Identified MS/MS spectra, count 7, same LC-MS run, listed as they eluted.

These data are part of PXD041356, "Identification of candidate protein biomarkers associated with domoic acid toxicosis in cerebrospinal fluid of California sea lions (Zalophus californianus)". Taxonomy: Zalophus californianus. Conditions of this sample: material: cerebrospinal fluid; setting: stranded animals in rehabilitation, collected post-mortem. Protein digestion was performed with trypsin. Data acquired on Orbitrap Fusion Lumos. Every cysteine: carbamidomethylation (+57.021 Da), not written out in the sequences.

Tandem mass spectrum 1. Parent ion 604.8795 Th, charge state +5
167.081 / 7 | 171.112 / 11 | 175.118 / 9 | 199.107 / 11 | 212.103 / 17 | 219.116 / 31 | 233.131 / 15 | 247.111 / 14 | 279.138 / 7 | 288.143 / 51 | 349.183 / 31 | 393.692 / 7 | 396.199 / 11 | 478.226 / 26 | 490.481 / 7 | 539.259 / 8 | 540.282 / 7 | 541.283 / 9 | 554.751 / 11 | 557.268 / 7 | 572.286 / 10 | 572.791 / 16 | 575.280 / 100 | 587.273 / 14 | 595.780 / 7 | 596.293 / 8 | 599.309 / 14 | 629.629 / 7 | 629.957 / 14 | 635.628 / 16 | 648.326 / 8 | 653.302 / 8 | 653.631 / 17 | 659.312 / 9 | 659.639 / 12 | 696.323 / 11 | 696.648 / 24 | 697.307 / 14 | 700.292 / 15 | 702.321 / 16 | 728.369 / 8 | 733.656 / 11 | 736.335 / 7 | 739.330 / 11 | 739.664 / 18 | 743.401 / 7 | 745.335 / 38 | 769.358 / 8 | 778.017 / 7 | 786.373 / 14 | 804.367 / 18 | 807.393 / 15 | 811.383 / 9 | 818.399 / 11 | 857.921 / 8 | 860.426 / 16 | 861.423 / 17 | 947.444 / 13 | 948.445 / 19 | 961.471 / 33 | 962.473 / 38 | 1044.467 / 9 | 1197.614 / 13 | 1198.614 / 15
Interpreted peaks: [(175.12, "y1 +R"), (349.18, "y3 +SS"), (478.23, "y4 +E"), (575.28, "y5 +P"), (288.14, "y5++"), (786.37, "y7 +PN"), (393.69, "y7++"), (1044.47, "y9 +EE"), (769.36, "b13++"), (635.63, "b16+++ +THE"), (659.31, "b17+++ +A"), (702.32, "b18+++ +E"), (745.34, "b19+++ +E"), (557.27, "y5-H2O"), (279.14, "y5-H2O++"), (396.20, "b3-NH3"), (696.32, "b12-NH3++"), (811.38, "b14-NH3++")]
Plausible peptides:
1. QQRPPSFSQQHSETHEAEEPNPESSR as its M+1 isotope (good)
Chemical formula: C124H187N41O48
Theoretical neutral mass: 3018.3452 Da
Protein: Ubiquinone biosynthesis protein (COQ9, A0A6J2F9M3)
Taxon: Zalophus californianus
Neutral mass: 3019.361 Da (M+1 peak)

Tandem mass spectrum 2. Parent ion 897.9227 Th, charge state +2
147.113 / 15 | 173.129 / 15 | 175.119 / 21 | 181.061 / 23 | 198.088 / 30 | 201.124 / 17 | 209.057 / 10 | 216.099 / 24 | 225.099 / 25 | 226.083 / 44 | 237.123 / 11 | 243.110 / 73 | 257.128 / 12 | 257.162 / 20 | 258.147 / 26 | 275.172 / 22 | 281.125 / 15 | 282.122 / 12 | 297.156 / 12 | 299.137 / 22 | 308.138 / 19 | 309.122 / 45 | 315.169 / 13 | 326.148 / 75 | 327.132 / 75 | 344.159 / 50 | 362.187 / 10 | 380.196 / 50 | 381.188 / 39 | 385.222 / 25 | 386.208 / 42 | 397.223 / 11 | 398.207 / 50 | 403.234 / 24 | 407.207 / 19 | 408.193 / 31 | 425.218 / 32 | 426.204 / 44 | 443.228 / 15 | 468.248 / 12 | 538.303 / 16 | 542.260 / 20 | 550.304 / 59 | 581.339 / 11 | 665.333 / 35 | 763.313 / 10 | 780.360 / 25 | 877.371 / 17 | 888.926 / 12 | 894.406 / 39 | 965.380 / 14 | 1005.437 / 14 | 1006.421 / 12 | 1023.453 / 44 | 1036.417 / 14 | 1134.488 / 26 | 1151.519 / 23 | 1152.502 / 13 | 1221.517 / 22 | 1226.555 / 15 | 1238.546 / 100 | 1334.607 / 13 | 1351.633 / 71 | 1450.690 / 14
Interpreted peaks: [(147.11, "y1 +K"), (275.17, "y2 +Q"), (403.23, "y3 +Q"), (550.30, "y4 +F"), (665.33, "y5 +D"), (780.36, "y6 +D"), (894.41, "y7 +N"), (1023.45, "y8 +E"), (1151.52, "y9 +Q"), (1238.55, "y10 +S"), (1351.63, "y11 +L"), (1450.69, "y12 +V"), (243.11, "b2 +QN"), (344.16, "b3 +T"), (443.23, "b4 +V"), (257.16, "y2-H2O"), (258.15, "y2-NH3"), (385.22, "y3-H2O"), (386.21, "y3-NH3"), (877.37, "y7-NH3"), (1005.44, "y8-H2O"), (1006.42, "y8-NH3"), (1134.49, "y9-NH3"), (1221.52, "y10-NH3"), (1334.61, "y11-NH3"), (225.10, "b2-H2O"), (226.08, "b2-NH3"), (326.15, "b3-H2O"), (327.13, "b3-NH3"), (425.22, "b4-H2O"), (426.20, "b4-NH3"), (538.30, "b5-H2O"), (1226.56, "b11-H2O"), (888.93, "precursor-NH3++"), (173.13, "internal TV-CO"), (198.09, "internal NT-H2O"), (201.12, "internal TV"), (216.10, "internal NT"), (257.13, "internal QQ"), (297.16, "internal NTV-H2O"), (315.17, "internal NTV")]
Plausible peptides:
1. QNTVLSQENDDFQQK as its M+1 isotope (firm)
Chemical formula: C74H116N22O30
Theoretical neutral mass: 1792.8228 Da
Protein: Osteopontin isoform X1 (SPP1, A0A6J2DGX8)
Taxon: Zalophus californianus
Neutral mass: 1793.831 Da (M+1 peak)

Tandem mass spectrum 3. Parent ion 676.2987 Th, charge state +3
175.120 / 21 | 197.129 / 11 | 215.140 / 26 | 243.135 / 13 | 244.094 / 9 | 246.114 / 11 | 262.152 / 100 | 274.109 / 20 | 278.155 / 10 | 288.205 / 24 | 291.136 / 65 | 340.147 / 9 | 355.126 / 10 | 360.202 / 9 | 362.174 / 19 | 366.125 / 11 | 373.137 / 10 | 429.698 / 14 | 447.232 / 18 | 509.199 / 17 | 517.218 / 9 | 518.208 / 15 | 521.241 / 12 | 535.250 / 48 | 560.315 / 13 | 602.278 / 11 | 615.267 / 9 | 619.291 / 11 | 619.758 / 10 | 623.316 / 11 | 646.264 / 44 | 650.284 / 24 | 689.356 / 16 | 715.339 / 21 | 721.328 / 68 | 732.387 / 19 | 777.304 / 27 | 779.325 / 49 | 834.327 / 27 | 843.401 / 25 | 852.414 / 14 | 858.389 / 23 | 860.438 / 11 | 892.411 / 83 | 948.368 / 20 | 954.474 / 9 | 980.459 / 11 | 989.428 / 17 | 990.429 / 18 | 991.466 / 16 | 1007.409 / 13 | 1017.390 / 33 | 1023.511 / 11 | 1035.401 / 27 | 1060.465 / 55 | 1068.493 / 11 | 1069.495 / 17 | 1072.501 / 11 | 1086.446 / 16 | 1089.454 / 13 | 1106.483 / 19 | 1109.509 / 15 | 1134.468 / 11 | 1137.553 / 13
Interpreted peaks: [(278.16, "y2 +MK"), (521.24, "y4 +NE"), (650.28, "y5 +E"), (779.33, "y6 +E"), (892.41, "y7 +I"), (517.22, "b4"), (646.26, "b5 +E"), (777.30, "b6 +M"), (834.33, "b7 +G"), (948.37, "b8 +N"), (1035.40, "b9 +S"), (518.21, "b9++"), (1134.47, "b10 +V"), (1017.39, "b9-H2O"), (509.20, "b9-H2O++"), (1007.41, "a9"), (355.13, "internal EEN-H2O"), (373.14, "internal EEN")]
Plausible peptides:
1. NRDMEMGNSVIEENEMK as its M+1 isotope (firm)
Chemical formula: C79H132N24O32S3
Theoretical neutral mass: 2024.8602 Da
Protein: Amino acid transporter (SLC1A3, A0A6J2E3W9)
Taxon: Zalophus californianus
Neutral mass: 2025.874 Da (M+1 peak)

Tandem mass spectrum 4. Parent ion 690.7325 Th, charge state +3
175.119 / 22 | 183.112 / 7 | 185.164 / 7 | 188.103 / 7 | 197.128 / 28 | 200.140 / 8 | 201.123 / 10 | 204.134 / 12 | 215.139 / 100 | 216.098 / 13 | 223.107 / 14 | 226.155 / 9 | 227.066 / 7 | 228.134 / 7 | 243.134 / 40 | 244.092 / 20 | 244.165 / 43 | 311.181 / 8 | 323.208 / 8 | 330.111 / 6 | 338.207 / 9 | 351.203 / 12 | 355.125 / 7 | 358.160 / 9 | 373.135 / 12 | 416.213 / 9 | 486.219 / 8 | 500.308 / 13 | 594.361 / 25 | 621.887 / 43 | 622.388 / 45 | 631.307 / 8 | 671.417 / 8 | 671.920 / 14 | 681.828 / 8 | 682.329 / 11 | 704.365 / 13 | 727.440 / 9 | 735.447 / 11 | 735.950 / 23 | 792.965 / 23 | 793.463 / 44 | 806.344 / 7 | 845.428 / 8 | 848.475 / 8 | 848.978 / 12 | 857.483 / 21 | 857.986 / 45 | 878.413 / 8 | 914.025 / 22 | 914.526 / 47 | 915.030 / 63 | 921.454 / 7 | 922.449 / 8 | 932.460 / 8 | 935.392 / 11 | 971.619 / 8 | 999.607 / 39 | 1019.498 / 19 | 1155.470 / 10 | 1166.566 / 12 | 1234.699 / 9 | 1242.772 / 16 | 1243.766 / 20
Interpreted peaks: [(244.17, "y2 +PK"), (594.36, "y6"), (1242.77, "y12"), (621.89, "y12++"), (671.42, "y13++ +V"), (735.45, "y14++ +Q"), (792.97, "y15++ +D"), (857.48, "y16++ +E"), (914.03, "y17++ +L"), (243.13, "b2 +EI"), (226.16, "y2-H2O"), (848.48, "y16-H2O++"), (848.98, "y16-NH3++"), (338.21, "b3-H2O"), (215.14, "a2"), (311.18, "internal PGR"), (351.20, "internal PGPV"), (355.13, "internal EDQ-H2O"), (358.16, "internal LED"), (373.14, "internal EDQ"), (486.22, "internal LEDQ"), (622.39, "y12++ M+1"), (671.92, "y13++ M+1"), (735.95, "y14++ M+1"), (793.46, "y15++ M+1"), (857.99, "y16++ M+1"), (914.53, "y17++ M+1"), (915.03, "y17++ M+2"), (1243.77, "y12 M+1")]
Plausible peptides:
1. EILEDQVPGRPLKPGPVPK as its M+1 isotope (good)
Chemical formula: C94H157N25O27
Theoretical neutral mass: 2068.1681 Da
Protein: NADH dehydrogenase [ubiquinone] flavoprotein 3, mitochondrial isoform X1 (NDUFV3, A0A6J2CEE1)
Taxon: Zalophus californianus
Neutral mass: 2069.176 Da (M+1 peak)

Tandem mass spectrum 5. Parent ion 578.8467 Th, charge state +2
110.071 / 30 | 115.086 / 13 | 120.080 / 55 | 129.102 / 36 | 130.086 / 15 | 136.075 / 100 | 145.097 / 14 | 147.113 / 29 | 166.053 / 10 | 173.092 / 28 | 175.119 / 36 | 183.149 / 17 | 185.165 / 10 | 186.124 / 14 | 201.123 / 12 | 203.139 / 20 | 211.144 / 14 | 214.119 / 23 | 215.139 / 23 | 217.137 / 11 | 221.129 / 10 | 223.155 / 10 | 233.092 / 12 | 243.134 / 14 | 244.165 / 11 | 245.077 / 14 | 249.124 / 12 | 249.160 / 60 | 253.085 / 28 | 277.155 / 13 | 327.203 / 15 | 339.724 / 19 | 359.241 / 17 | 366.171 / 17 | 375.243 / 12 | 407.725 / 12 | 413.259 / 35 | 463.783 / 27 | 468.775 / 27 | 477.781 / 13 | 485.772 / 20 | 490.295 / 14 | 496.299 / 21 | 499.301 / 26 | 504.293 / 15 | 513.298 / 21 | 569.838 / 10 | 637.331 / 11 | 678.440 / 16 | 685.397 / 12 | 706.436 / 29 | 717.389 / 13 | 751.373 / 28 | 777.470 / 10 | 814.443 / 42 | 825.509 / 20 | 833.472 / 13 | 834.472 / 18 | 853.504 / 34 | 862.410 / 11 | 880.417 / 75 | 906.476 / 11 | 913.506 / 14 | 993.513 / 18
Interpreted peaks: [(203.14, "y2 +AL"), (496.30, "b4"), (706.44, "b6 +PL"), (853.50, "b7 +F"), (477.78, "b8++ +T"), (513.30, "b9++ +A"), (468.78, "b8-H2O++"), (504.29, "b9-H2O++"), (678.44, "a6"), (825.51, "a7"), (569.84, "precursor-H2O++"), (120.08, "Imm-F")]
Plausible peptides:
1. RPNKPLFTAL (firm)
Chemical formula: C54H89N15O13
Theoretical neutral mass: 1155.6764 Da
Precursor error: +2.1 ppm
Protein: NAD(P)H-hydrate epimerase (NAXE, A0A6P9F9J8)
Taxon: Zalophus californianus
Neutral mass: 1155.679 Da

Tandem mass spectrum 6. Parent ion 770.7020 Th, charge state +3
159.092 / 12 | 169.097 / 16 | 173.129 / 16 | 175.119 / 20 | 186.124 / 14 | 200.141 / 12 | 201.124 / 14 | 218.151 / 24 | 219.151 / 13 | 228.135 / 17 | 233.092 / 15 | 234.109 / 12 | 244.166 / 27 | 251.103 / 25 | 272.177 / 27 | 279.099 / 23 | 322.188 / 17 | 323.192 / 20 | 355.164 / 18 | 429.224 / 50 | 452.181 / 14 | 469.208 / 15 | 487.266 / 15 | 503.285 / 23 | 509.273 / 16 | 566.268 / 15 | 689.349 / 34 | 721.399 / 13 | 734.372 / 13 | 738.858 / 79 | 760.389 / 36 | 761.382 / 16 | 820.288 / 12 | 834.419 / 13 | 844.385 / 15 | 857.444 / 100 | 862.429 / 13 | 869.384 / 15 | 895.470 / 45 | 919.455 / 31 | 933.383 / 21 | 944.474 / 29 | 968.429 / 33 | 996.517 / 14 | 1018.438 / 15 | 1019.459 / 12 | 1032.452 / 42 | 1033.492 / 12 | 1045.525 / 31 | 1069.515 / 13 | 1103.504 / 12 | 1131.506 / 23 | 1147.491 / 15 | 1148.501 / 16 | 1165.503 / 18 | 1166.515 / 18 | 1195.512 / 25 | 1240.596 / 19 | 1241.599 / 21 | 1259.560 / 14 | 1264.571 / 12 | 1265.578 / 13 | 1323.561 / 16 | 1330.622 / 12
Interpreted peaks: [(503.29, "y4"), (689.35, "y6 +AD"), (760.39, "y7 +A"), (857.44, "y8 +P"), (429.22, "y8++"), (944.47, "y9 +S"), (1045.53, "y10 +T"), (279.10, "b2 +YD"), (1018.44, "b10"), (1165.50, "b11 +F"), (1264.57, "b12 +V"), (1147.49, "b11-H2O"), (251.10, "a2"), (228.14, "internal LGG"), (355.16, "internal PAAD"), (469.21, "internal PAADN"), (1148.50, "b11-H2O M+1"), (1166.52, "b11 M+1"), (1265.58, "b12 M+1")]
Plausible peptides:
1. YDSNLGGHSSFVTSPAADNIEK as its M+1 isotope (good)
Chemical formula: C99H149N27O37
Theoretical neutral mass: 2308.0608 Da
Neutral mass: 2309.084 Da (M+1 peak)

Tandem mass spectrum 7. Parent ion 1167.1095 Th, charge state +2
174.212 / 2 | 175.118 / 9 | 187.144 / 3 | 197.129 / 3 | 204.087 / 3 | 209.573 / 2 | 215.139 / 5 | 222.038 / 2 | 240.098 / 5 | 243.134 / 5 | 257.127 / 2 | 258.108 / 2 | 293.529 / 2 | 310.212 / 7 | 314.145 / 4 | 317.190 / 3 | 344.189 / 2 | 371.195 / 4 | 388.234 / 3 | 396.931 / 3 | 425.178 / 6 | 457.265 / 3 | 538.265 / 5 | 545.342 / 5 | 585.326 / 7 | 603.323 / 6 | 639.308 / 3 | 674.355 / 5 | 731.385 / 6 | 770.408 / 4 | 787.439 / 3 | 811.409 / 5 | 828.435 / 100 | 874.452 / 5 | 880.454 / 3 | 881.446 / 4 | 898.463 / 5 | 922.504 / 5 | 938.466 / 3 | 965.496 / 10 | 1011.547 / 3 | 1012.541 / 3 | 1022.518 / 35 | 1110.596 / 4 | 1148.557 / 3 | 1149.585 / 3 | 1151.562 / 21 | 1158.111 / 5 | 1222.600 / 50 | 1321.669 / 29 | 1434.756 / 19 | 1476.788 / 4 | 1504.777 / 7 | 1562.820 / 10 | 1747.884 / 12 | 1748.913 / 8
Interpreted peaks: [(175.12, "y1 +R"), (317.19, "y3 +AA"), (388.23, "y4 +A"), (603.32, "y6 +SQ"), (674.36, "y7 +A"), (731.39, "y8 +G"), (828.44, "y9 +P"), (965.50, "y10 +H"), (1022.52, "y11 +G"), (1151.56, "y12 +E"), (1222.60, "y13 +A"), (1321.67, "y14 +V"), (1434.76, "y15 +L"), (1562.82, "y16 +Q"), (1747.88, "y18 +GQ"), (874.45, "y18++"), (938.47, "y19++ +Q"), (215.14, "b2 +LT"), (457.27, "b4 +LE"), (585.33, "b5 +Q"), (770.41, "b7 +GQ"), (898.46, "b8 +Q"), (1011.55, "b9 +L"), (1110.60, "b10 +V"), (1504.78, "b14"), (811.41, "y9-NH3"), (197.13, "b2-H2O"), (310.21, "b3-H2O"), (880.45, "b8-H2O"), (881.45, "b8-NH3"), (187.14, "a2"), (1476.79, "a14"), (1158.11, "precursor-NH3++"), (240.10, "internal EQ-H2O"), (243.13, "internal LE"), (257.13, "internal QQ"), (258.11, "internal EQ"), (314.15, "internal QGQ"), (371.20, "internal LEQ"), (1012.54, "b9 M+1")]
Plausible peptides:
1. LTLEQGQQLVAEGHPGASQAAAR as its M+1 isotope (firm)
Chemical formula: C98H162N32O34
Theoretical neutral mass: 2331.1931 Da
Protein: Spectrin beta chain (SPTBN2, A0A6P9EVW2)
Taxon: Zalophus californianus
Neutral mass: 2332.204 Da (M+1 peak)